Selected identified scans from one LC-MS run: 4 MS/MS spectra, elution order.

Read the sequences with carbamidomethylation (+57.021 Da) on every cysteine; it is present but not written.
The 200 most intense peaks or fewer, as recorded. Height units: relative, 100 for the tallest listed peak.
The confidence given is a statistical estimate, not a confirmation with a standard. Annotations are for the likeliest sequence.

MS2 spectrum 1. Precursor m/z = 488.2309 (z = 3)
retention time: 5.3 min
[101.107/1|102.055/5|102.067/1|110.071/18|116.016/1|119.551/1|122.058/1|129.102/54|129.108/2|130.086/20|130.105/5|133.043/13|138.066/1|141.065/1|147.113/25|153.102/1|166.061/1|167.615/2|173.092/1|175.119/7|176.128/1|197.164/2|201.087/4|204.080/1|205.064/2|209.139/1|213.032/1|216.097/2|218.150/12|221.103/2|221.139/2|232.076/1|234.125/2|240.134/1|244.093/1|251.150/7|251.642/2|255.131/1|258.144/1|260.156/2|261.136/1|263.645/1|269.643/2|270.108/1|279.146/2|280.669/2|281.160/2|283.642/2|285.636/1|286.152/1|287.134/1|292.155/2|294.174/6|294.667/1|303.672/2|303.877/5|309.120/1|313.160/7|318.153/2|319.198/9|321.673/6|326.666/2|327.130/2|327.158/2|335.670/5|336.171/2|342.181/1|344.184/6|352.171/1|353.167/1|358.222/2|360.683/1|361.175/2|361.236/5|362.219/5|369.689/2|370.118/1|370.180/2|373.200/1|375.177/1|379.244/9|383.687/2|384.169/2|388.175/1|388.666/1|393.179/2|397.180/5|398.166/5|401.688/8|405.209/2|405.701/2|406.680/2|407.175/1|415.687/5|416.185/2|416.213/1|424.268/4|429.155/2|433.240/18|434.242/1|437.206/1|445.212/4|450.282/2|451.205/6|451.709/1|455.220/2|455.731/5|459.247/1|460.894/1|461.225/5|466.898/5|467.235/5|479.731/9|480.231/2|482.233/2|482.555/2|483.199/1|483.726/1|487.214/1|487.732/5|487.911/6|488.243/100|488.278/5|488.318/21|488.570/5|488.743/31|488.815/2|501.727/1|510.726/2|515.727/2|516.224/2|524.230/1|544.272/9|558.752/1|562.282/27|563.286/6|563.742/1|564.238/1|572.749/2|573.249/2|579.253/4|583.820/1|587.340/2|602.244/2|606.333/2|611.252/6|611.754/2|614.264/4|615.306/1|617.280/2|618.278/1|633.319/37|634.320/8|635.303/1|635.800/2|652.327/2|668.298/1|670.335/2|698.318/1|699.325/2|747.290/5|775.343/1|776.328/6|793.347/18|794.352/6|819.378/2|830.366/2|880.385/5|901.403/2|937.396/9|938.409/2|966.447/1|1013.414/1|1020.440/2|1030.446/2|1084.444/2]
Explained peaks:
  101.107 a1+
  102.055 E immonium
  110.071 H immonium
  129.102 y1-H2O+
  130.086 y1-NH3+
  130.105 y1-H2O+ isotope
  133.043 C(cam) immonium
  147.113 y1+
  173.092 internal TA
  201.087 internal AE
  204.080 internal CA-CO
  205.064 internal M(ox)G
  216.097 internal NT
  218.150 y2+
  232.076 internal CA
  244.093 internal EN
  251.150 internal IH
  255.131 b4-NH3++
  263.645 b4++
  283.642 b5-NH3++
  287.134 internal NTA
  292.155 b5++
  319.198 y3+
  326.666 b6-H2O++
  327.158 b6-NH3++
  335.670 b6++
  336.171 b6++ isotope
  361.236 b3-H2O+
  362.219 b3-NH3+
  379.244 b3+
  388.175 y7-H2O++
  388.666 y7-NH3++
  397.180 y7++
  406.680 b7-H2O++
  407.175 b7-NH3++
  415.687 b7++
  416.213 y4-NH3+
  429.155 internal HM(ox)GS
  433.240 y4+
  434.242 y4+ isotope
  451.205 b8++
  451.709 b8++ isotope
  466.898 prec-CH4SO+++
  467.235 prec-CH4SO+++ isotope
  482.233 prec-H2O+++
  482.555 prec-NH3+++
  515.727 b9++
  516.224 b9++ isotope
  544.272 y5-H2O+
  562.282 y5+
  563.286 y5+ isotope
  563.742 b10-H2O++
  572.749 b10++
  573.249 b10++ isotope
  579.253 y11-CH4SO++
  602.244 y11-H2O++
  606.333 b6-CH4SO+
  611.252 y11++
  611.754 y11++ isotope
  614.264 b11-H2O++
  615.306 y6-H2O+
  633.319 y6+
  634.320 y6+ isotope
  652.327 b6-H2O+
  670.335 b6+
  775.343 y7-H2O+
  776.328 y7-NH3+
  793.347 y7+
  794.352 y7+ isotope
  830.366 b7+
  880.385 y8+
  901.403 b8+
  937.396 y9+
  966.447 b9-CH4SO+
  1013.414 b9-NH3+
  1020.440 y10-CH4SO+
  1030.446 b9+
  1084.444 y10+
Peptide: KIHM(ox)GSCAENTAK, high, 99%
Modifications: oxidation on M4; Share of listed intensity explained: 56%; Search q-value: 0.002; Neutral mass: 1461.671 Da

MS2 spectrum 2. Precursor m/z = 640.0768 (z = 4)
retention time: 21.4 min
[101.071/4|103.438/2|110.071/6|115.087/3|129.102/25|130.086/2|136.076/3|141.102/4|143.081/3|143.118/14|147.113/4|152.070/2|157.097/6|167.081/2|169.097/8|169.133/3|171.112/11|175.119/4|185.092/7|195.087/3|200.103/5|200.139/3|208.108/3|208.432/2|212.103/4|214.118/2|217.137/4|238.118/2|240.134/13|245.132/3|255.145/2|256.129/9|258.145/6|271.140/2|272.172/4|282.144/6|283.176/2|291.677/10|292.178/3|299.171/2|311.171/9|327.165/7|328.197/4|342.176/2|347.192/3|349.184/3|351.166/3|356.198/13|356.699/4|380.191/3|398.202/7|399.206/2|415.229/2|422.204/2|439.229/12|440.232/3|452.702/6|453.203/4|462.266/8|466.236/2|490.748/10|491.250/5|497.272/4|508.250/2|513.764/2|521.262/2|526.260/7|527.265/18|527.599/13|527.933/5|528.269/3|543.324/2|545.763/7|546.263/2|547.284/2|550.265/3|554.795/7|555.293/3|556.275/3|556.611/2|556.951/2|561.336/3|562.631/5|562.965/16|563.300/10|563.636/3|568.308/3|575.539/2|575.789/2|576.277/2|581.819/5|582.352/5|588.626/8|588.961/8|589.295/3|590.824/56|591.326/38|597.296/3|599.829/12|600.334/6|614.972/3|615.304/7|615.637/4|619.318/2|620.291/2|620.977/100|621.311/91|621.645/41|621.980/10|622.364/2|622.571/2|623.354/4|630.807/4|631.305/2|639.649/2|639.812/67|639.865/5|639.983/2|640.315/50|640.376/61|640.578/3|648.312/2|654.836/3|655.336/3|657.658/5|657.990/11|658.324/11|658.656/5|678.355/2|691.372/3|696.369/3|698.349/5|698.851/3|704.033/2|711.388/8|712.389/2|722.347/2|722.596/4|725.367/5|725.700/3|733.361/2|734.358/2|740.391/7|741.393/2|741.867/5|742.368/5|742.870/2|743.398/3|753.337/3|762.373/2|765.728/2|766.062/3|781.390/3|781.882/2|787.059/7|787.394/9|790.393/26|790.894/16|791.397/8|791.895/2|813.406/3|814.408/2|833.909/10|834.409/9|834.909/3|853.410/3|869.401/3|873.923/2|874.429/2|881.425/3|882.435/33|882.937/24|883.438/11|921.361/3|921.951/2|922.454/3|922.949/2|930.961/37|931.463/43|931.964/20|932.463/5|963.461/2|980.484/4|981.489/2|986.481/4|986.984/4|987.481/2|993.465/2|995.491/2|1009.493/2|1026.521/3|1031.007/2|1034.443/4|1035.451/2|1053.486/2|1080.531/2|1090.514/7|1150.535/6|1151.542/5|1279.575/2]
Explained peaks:
  101.071 Q immonium
  115.087 internal AA-CO
  141.102 internal PA-CO
  143.081 internal AA
  143.118 a2+
  157.097 internal SP-CO
  167.081 internal SP-H2O
  169.097 internal PA
  171.112 b2+
  175.119 y1+
  185.092 internal SP
  200.103 internal AQ
  214.118 internal AAA
  238.118 internal SPA-H2O
  240.134 b3-H2O+
  255.145 y2-NH3+
  256.129 internal SPA
  258.145 b3+
  271.140 internal AAQ
  272.172 y2+
  282.144 internal PPS
  283.176 internal KPG
  291.677 y5++
  292.178 y5++ isotope
  311.171 internal PAAA
  327.165 internal SPAA
  342.176 internal AAAQ
  347.192 y6-H2O++
  356.198 y6++
  356.699 y6++ isotope
  398.202 internal KPGD
  399.206 internal KPGD isotope
  439.229 internal PAAAQ
  440.232 internal PAAAQ isotope
  490.748 y9++
  491.250 y9++ isotope
  497.272 b6+
  527.265 y15+++
  527.599 y15+++ isotope
  527.933 y15+++ 2nd isotope
  528.269 y15+++ 3rd isotope
  554.795 y10++
  555.293 y10++ isotope
  556.275 y16+++
  556.611 y16+++ isotope
  556.951 y16+++ 2nd isotope
  568.308 b7+
  575.539 y23++++
  575.789 y23++++ isotope
  582.352 y5+
  588.626 y17+++
  588.961 y17+++ isotope
  589.295 y17+++ 2nd isotope
  597.296 y24++++
  619.318 y11++
  620.977 y18+++
  621.311 y18+++ isotope
  621.645 y18+++ 2nd isotope
  621.980 y18+++ 3rd isotope
  654.836 y12++
  655.336 y12++ isotope
  678.355 b8-H2O+
  696.369 b8+
  698.349 y13++
  698.851 y13++ isotope
  711.388 y6+
  712.389 y6+ isotope
  733.361 y14-NH3++
  741.867 y14++
  742.368 y14++ isotope
  742.870 y14++ 2nd isotope
  762.373 b24+++
  781.390 y15-H2O++
  790.393 y15++
  790.894 y15++ isotope
  791.397 y15++ 2nd isotope
  791.895 y15++ 3rd isotope
  833.909 y16++
  834.409 y16++ isotope
  834.909 y16++ 2nd isotope
  873.923 y17-NH3++
  874.429 y17-NH3++ isotope
  882.435 y17++
  882.937 y17++ isotope
  883.438 y17++ 2nd isotope
  921.951 y18-H2O++
  922.454 y18-NH3++
  922.949 y18-NH3++ isotope
  930.961 y18++
  931.463 y18++ isotope
  931.964 y18++ 2nd isotope
  932.463 y18++ 3rd isotope
  963.461 y9-NH3+
  980.484 y9+
  981.489 y9+ isotope
  986.481 y19-NH3++
  986.984 y19-NH3++ isotope
  987.481 y19-NH3++ 2nd isotope
Peptide: AVSPAAAQPPSPSSAEKPGDEPGRPR with an M+1 precursor, high, 99%
Modifications: none; Share of listed intensity explained: 57%; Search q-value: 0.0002; Neutral mass: 2556.278 Da (M+1 peak)

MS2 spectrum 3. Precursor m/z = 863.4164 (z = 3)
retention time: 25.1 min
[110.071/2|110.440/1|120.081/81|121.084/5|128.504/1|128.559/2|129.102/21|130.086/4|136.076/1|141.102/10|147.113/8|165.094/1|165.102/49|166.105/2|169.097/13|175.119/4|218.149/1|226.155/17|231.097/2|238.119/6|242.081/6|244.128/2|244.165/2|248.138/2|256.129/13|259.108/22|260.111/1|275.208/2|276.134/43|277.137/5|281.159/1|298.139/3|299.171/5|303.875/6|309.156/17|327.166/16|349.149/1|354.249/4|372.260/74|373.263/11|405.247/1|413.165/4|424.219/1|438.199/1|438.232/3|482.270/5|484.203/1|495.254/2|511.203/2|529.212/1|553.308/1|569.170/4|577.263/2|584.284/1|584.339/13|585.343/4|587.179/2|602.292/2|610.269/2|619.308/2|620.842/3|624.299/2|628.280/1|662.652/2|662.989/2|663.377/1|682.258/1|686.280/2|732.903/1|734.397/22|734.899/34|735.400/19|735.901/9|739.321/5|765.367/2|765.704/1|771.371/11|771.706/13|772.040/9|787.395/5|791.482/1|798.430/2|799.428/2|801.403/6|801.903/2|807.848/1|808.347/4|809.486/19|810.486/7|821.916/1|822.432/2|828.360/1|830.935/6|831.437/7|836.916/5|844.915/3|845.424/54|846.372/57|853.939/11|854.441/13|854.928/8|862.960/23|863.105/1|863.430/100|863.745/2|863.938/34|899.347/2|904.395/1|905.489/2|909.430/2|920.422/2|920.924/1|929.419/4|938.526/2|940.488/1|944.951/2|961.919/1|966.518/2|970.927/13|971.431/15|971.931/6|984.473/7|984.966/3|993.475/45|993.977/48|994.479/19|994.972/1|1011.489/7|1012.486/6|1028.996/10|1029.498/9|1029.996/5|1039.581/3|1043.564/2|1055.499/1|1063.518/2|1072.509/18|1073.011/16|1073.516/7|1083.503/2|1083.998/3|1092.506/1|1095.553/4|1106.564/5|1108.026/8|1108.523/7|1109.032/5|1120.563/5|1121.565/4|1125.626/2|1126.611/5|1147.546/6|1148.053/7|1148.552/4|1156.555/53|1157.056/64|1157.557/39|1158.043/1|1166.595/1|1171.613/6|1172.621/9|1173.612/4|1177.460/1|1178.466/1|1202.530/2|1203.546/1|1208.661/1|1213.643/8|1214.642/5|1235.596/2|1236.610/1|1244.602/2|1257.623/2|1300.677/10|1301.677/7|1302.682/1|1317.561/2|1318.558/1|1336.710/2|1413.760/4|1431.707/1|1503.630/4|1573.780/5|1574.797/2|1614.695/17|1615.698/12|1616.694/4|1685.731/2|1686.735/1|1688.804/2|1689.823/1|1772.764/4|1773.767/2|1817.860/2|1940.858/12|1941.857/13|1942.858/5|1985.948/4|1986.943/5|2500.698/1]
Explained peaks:
  120.081 F immonium
  121.084 F immonium isotope
  129.102 y1-H2O+
  130.086 y1-NH3+
  141.102 internal PA-CO
  147.113 y1+
  169.097 internal PA
  226.155 internal PK
  231.097 internal TE
  238.119 internal PAS-H2O
  248.138 a2+
  256.129 internal PAS
  259.108 b2-NH3+
  260.111 b2-NH3+ isotope
  275.208 y2+
  276.134 b2+
  277.137 b2+ isotope
  298.139 internal PAE
  327.166 internal PASA
  354.249 y3-H2O+
  372.260 y3+
  373.263 y3+ isotope
  405.247 y7++
  413.165 internal PAED
  424.219 internal PASAP
  438.232 internal PKPD
  495.254 internal PASAPA
  584.284 b6-H2O+
  584.339 y5+
  585.343 y5+ isotope
  602.292 b6+
  663.377 internal PKPDPK
  686.280 internal PAEDCI
  771.371 y22+++
  771.706 y22+++ isotope
  772.040 y22+++ 2nd isotope
  787.395 y14++
  791.482 y7-H2O+
  809.486 y7+
  810.486 y7+ isotope
  844.915 y15++
  845.424 y15++ isotope
  909.430 y16++
  938.526 y8+
  944.951 y17++
  984.473 y18-H2O++
  984.966 y18-H2O++ isotope
  993.475 y18++
  993.977 y18++ isotope
  994.479 y18++ 2nd isotope
  1028.996 y19++
  1029.498 y19++ isotope
  1029.996 y19++ 2nd isotope
  1039.581 y9+
  1072.509 y20++
  1073.011 y20++ isotope
  1073.516 y20++ 2nd isotope
  1108.026 y21++
  1108.523 y21++ isotope
  1109.032 y21++ 2nd isotope
  1126.611 y10+
  1147.546 y22-H2O++
  1148.053 y22-H2O++ isotope
  1148.552 y22-H2O++ 2nd isotope
  1156.555 y22++
  1157.056 y22++ isotope
  1157.557 y22++ 2nd isotope
  1213.643 y11+
  1214.642 y11+ isotope
  1300.677 y12+
  1301.677 y12+ isotope
  1302.682 y12+ 2nd isotope
  1413.760 y13+
  1573.780 y14+
  1688.804 y15+
  1817.860 y16+
  1985.948 y18+
  1986.943 y18+ isotope
Peptide: FQPASAPAEDCISSSTEPKPDPKK with an M+1 precursor, high, 99%
Modifications: only the fixed ones; Share of listed intensity explained: 57%; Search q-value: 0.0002; Neutral mass: 2587.227 Da (M+1 peak)

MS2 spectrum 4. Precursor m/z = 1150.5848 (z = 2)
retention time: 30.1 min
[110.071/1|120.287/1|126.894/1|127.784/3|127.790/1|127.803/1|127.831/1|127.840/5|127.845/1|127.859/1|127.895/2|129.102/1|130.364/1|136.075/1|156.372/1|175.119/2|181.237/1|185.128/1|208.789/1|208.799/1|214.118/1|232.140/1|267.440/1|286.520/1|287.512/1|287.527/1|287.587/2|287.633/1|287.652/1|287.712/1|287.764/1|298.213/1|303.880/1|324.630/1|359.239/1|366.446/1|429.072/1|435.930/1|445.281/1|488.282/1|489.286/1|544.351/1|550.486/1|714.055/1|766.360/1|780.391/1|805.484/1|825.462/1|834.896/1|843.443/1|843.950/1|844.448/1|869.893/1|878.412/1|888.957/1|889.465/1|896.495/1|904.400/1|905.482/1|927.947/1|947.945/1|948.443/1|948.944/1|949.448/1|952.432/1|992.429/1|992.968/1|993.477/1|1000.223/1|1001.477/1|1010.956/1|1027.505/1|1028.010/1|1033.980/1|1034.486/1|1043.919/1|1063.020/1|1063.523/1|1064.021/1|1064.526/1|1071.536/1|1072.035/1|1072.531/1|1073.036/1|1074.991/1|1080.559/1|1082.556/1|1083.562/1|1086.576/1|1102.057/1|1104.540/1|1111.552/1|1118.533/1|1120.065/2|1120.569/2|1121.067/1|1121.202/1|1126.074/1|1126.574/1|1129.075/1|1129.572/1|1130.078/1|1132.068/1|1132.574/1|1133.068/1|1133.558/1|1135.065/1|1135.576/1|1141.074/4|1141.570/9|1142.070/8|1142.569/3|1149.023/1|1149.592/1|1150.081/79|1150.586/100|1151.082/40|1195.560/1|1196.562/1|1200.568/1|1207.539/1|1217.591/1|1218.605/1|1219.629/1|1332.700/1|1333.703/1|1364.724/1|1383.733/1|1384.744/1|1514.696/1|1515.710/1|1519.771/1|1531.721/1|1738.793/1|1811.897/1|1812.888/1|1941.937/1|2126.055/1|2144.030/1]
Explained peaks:
  110.071 H immonium
  136.075 Y immonium
  175.119 y1+
  185.128 b2+
  298.213 b3+
  359.239 y3+
  445.281 b4+
  488.282 y4+
  489.286 y4+ isotope
  544.351 b5+
  766.360 y14++
  780.391 y6+
  825.462 b8+
  834.896 y15++
  869.893 y16-NH3++
  878.412 y16++
  896.495 b9+
  927.947 y17++
  992.968 y18-NH3++
  993.477 y18-NH3++ isotope
  1001.477 y18++
  1027.505 b19++
  1028.010 b19++ isotope
  1063.020 b20++
  1063.523 y9-NH3+
  1064.526 y9-NH3+ isotope
  1082.556 b11+
  1083.562 b11+ isotope
  1141.074 prec-H2O++
  1141.570 prec-NH3++
  1142.070 prec-NH3++ isotope
  1142.569 prec-NH3++ 2nd isotope
  1150.081 prec++
  1150.586 prec++ isotope
  1151.082 prec++ 2nd isotope
  1200.568 y10-NH3+
  1217.591 y10+
  1218.605 y10+ isotope
  1219.629 b12+
  1514.696 y14-NH3+
  1515.710 y14-NH3+ isotope
  1519.771 b15+
  1531.721 y14+
  1738.793 y16-NH3+
  1811.897 b17+
  1812.888 b17+ isotope
Peptide: ALIFVSHGAGEHSGRYEELAR with an M+1 precursor, high, 99%
Modifications: none; Share of listed intensity explained: 84%; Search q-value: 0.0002; Neutral mass: 2299.155 Da (M+1 peak)

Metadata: The specimen is from Homo sapiens. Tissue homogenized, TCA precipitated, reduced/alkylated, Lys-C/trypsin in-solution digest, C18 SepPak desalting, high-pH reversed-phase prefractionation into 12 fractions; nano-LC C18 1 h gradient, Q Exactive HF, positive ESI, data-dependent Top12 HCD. Sample details: material: right atrium biopsy; clinical group: mitral valve regurgitation; fraction: 10. For digestion, trypsin was used. Fragmentation used: HCD.